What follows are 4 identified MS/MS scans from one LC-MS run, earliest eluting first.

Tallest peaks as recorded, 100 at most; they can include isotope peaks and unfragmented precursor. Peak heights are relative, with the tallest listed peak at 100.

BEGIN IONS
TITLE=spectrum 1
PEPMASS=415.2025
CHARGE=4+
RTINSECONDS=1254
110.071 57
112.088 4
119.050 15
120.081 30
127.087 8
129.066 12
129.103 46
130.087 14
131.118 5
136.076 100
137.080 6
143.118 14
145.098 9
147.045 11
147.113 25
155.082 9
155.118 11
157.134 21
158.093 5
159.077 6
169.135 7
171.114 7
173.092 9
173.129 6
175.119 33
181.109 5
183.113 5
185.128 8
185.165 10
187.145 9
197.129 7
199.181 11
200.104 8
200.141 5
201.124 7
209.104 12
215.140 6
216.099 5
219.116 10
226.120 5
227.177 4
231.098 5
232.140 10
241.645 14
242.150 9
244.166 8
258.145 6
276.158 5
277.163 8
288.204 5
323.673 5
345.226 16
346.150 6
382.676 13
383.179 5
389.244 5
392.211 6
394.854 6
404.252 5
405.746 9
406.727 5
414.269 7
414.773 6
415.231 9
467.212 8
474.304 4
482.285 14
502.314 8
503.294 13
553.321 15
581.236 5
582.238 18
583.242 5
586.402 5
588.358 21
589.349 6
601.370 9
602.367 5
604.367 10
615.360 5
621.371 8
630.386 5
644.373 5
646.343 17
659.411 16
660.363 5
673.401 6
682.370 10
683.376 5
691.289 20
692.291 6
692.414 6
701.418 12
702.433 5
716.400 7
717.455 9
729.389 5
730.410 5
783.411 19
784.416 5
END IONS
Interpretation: YGDHTSTITEAHIGR
Estimated confidence: very high
Alternatives: n/a
Formula: C70H108N22O25
Calculated mass: 1656.7856 Da
Organism: Triticum aestivum
Neutral mass: 1656.781 Da
Peak identities:
175.12: y1
232.14: y2
345.23: y3
482.29: y4
241.65: y4(2+)
553.32: y5
277.16: y5(2+)
682.37: y6
783.41: y7
392.21: y7(2+)
158.09: y1-NH3
110.07: immonium H
112.09: immonium R-NH3
136.08: immonium Y
137.08: immonium Y 13C
683.38: y6 13C
784.42: y7 13C

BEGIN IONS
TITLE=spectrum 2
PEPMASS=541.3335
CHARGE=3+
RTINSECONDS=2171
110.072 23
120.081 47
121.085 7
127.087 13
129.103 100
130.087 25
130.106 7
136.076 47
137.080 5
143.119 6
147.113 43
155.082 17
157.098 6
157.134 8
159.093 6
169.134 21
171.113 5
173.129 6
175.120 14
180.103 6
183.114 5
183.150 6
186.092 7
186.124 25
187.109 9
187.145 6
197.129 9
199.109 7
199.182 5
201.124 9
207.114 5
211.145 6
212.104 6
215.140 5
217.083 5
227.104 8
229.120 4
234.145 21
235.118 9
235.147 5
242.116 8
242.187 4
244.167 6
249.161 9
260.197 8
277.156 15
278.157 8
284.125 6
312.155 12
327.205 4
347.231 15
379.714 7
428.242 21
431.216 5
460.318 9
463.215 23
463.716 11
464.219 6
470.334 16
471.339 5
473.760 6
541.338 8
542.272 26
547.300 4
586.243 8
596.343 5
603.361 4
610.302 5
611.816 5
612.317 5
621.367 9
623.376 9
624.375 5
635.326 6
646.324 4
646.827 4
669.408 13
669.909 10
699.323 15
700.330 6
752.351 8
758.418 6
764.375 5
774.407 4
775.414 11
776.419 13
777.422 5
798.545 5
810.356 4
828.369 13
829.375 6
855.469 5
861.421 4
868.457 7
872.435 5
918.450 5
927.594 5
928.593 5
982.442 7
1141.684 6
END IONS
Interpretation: VGKPVDVESLKPLLK
Estimated confidence: very high
Alternatives: n/a
Formula: C75H132N18O21
Calculated mass: 1620.9814 Da
Neutral mass: 1620.979 Da
Peak identities:
147.11: y1
260.20: y2
187.15: y3(2+)
470.33: y4
798.55: y7
927.59: y8
1141.68: y10
669.41: y12(2+)
157.10: b2
596.34: b6
130.09: y1-NH3
242.19: y2-H2O
183.11: b4-NH3(2+)
129.10: a2
541.34: precursor(3+)
312.16: internal-PVD
130.11: a2 13C
471.34: y4 13C
669.91: y12(2+) 13C
928.59: y8 13C

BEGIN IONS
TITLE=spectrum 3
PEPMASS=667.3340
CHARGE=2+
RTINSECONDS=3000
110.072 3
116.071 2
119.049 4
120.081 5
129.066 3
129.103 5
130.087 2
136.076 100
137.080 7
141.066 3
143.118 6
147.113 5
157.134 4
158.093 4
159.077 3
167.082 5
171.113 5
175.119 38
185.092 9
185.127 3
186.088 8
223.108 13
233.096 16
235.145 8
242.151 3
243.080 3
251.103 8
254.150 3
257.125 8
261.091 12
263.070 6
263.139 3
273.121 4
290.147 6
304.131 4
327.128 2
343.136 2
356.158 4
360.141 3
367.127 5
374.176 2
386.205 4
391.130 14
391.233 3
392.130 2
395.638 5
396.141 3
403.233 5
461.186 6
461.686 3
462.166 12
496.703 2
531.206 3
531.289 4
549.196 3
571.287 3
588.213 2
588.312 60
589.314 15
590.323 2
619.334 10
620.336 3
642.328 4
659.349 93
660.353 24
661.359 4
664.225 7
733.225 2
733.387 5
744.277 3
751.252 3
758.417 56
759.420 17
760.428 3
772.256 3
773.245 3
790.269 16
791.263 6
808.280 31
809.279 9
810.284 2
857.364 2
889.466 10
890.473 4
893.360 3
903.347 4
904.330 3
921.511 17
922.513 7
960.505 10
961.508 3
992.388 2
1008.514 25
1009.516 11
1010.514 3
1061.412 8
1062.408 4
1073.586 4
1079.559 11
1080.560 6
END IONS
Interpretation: EMLAGVNPMMIK
Estimated confidence: high
Alternatives: n/a
Formula: C57H100N14O16S3
Calculated mass: 1332.6604 Da
Neutral mass: 1332.653 Da
Peak identities:
147.11: y1
619.33: y5
889.47: y8
960.51: y9
1073.59: y10
261.09: b2
374.18: b3
129.10: y1-H2O
130.09: y1-NH3
243.08: b2-H2O
233.10: a2
620.34: y5 13C
890.47: y8 13C
961.51: y9 13C

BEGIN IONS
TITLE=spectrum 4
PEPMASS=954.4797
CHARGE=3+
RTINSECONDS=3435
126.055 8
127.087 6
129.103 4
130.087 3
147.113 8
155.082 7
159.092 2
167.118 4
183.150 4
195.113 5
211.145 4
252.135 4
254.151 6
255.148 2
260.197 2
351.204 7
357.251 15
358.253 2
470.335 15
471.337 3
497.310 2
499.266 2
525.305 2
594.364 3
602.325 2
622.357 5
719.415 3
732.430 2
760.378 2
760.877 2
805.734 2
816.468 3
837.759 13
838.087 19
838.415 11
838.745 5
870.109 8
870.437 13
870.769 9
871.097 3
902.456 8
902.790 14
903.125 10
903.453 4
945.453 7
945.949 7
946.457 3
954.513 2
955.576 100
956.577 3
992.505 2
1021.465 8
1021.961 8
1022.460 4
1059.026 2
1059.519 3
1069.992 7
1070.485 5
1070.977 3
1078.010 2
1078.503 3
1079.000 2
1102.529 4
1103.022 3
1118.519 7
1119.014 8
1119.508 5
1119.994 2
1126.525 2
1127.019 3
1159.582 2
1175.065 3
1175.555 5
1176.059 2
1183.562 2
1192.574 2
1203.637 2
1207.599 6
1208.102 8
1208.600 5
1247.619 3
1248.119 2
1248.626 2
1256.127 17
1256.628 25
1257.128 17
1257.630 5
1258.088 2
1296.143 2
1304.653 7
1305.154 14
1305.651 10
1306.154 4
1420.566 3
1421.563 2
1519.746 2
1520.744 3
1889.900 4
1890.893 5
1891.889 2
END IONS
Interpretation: VGPPPPLSGGLPGTDNSDEARDFDLPLK
Estimated confidence: very high
Alternatives: n/a
Formula: C126H197N33O43
Calculated mass: 2860.4243 Da
Neutral mass: 2860.417 Da
Peak identities:
147.11: y1
260.20: y2
357.25: y3
470.34: y4
732.43: y6
1203.64: y10
602.33: y10(2+)
1519.75: y13
760.38: y13(2+)
1889.90: y17
945.45: y17(2+)
1102.53: y21(2+)
1207.60: y23(2+)
1256.13: y24(2+)
1304.65: y25(2+)
870.11: y25(3+)
902.46: y26(3+)
254.15: b3
351.20: b4
130.09: y1-NH3
1247.62: y24-NH3(2+)
1296.14: y25-NH3(2+)
129.10: a2
252.14: internal-GPP
525.31: internal-PLSGGL
358.25: y3 13C
471.34: y4 13C
760.88: y13(2+) 13C
870.44: y25(3+) 13C
870.77: y25(3+) 13C2
871.10: y25(3+) 13C3
902.79: y26(3+) 13C
903.13: y26(3+) 13C2
903.45: y26(3+) 13C3
945.95: y17(2+) 13C
946.46: y17(2+) 13C2
1103.02: y21(2+) 13C
1208.10: y23(2+) 13C
1208.60: y23(2+) 13C2
1248.12: y24-NH3(2+) 13C
1248.63: y24-NH3(2+) 13C2
1256.63: y24(2+) 13C
1257.13: y24(2+) 13C2
1257.63: y24(2+) 13C3
1305.15: y25(2+) 13C
1305.65: y25(2+) 13C2
1306.15: y25(2+) 13C3
1520.74: y13 13C
1890.89: y17 13C
1891.89: y17 13C2

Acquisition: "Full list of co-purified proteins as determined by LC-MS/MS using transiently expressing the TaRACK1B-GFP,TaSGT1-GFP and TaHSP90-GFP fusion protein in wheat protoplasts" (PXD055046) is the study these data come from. Taxon: Triticum aestivum. Experimental condition: material: protoplasts; genotype: transient expression of TaSGT1-GFP; treatment: bait TaSGT1-GFP; time: 16 h after transfection; extract: immunoprecipitation eluate. Peptides were produced with trypsin as the protease. Fragmentation was done with HCD.